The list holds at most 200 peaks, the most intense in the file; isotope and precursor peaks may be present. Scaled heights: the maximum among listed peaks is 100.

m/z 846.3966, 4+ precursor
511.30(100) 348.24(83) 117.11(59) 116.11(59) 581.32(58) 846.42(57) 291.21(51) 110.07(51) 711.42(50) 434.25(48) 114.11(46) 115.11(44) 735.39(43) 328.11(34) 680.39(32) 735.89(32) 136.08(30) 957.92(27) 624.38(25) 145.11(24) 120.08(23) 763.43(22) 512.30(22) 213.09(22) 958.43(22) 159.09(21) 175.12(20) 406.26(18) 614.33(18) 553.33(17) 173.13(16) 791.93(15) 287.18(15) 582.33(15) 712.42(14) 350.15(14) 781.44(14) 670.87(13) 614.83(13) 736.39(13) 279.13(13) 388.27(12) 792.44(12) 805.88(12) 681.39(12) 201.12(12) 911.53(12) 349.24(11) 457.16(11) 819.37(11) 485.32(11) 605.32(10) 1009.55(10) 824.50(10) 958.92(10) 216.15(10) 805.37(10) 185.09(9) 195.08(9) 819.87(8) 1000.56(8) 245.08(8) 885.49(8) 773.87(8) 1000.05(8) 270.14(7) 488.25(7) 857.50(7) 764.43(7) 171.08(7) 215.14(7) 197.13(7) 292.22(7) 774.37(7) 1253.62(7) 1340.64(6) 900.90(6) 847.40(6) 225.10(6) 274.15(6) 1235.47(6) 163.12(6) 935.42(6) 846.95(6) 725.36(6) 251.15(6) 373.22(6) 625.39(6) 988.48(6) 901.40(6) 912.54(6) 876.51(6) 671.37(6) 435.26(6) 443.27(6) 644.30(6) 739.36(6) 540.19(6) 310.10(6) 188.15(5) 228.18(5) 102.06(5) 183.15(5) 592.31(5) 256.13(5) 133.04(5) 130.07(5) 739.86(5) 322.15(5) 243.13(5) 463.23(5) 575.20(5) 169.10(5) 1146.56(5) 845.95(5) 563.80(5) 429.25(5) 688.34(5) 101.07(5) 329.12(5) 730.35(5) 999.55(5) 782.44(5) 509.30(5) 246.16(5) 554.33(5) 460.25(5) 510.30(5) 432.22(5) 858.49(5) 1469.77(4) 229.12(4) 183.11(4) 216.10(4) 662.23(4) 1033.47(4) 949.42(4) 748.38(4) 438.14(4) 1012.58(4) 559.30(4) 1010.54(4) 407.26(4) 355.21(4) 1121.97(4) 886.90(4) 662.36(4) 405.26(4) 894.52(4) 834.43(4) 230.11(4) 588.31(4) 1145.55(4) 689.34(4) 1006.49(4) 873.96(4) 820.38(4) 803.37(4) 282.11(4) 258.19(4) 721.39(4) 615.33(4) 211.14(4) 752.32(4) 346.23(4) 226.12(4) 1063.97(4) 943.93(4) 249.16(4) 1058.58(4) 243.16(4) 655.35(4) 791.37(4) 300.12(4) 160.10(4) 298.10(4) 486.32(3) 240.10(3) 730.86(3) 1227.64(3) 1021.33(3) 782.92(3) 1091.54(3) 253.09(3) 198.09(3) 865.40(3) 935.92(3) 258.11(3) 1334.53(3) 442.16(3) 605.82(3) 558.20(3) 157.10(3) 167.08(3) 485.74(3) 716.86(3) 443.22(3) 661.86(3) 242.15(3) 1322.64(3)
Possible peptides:
1. [iTRAQ4plex]-AAFFVTLDEDSHC[Carbamidomethyl]YNPDDETSLSLYGK[iTRAQ4plex]: near certain
Elemental formula: C144[13C]6H220N34[15N]2O51S
Error: -0.5 ppm
From protein: Carnitine O-palmitoyltransferase 1, muscle isoform (Cpt1b, Q924X2)
Residues: 415-441
Protein's organism: Mus musculus
Observed mass: 3381.557 Da
Order not shown by the fragments: E9-D10, P16-D17, D18-E19
Peak identities:
102.06,E immonium
110.07,H immonium
114.11,reporter ion
115.11,reporter ion
116.11,reporter ion
117.11,reporter ion
120.08,F immonium
133.04,C(cam) immonium
136.08,Y immonium
145.11,whole tag
173.13,int(VT-CO)
183.11,int(VT-H2O)
185.09,int(PD-CO)
188.15,a1+
197.13,int(TL-H2O)
201.12,int(VT)
213.09,int(PD)
215.14,int(TL)
216.15,b1+
225.10,int(SH)
229.12,int(LD)
245.08,int(DE)
287.18,b2+
291.21,y1+
292.22,y1+ iso1
298.10,int(HC[Carbamidomethyl])
328.11,int(PDD)
329.12,int(PDD) iso1
348.24,y2+
349.24,y2+ iso1
406.26,a3+
407.26,a3+ iso1
434.25,b3+
438.14,int(C[Carbamidomethyl]YN)
442.16,int(NPDD)
457.16,int(PDDE)
511.30,y3+
512.30,y3+ iso1
553.33,a4+
554.33,a4+ iso1
558.20,int(PDDET)
575.20,int(HC[Carbamidomethyl]YN)
581.32,b4+
582.33,b4+ iso1
624.38,y4+
625.39,y4+ iso1
680.39,b5+
681.39,b5+ iso1
711.42,y5+
712.42,y5+ iso1
730.35,b12-H2O++
739.36,b12++
739.86,b12++ iso1
763.43,b6-H2O+
764.43,b6-H2O+ iso1
781.44,b6+
782.44,b6+ iso1
819.37,b13++
819.87,b13++ iso1
820.38,b13++ iso2
824.50,y6+
876.51,b7-H2O+
894.52,b7+
900.90,b14++
901.40,b14++ iso1
911.53,y7+
912.54,y7+ iso1
949.42,b15-NH3++
957.92,b15++
958.43,b15++ iso1
958.92,b15++ iso2
1009.55,b8+
1012.58,y8+
1063.97,b17++
1253.62,b10+
1322.64,b11-H2O+
1340.64,b11+

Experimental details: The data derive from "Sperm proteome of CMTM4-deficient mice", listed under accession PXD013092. The sample was prepared from Mus musculus. Sample conditions: material: sperm; itraq mix: Cmtm4 knockout and wild type. Enzymatic digestion was performed using trypsin. Mass spectrometer: Q Exactive.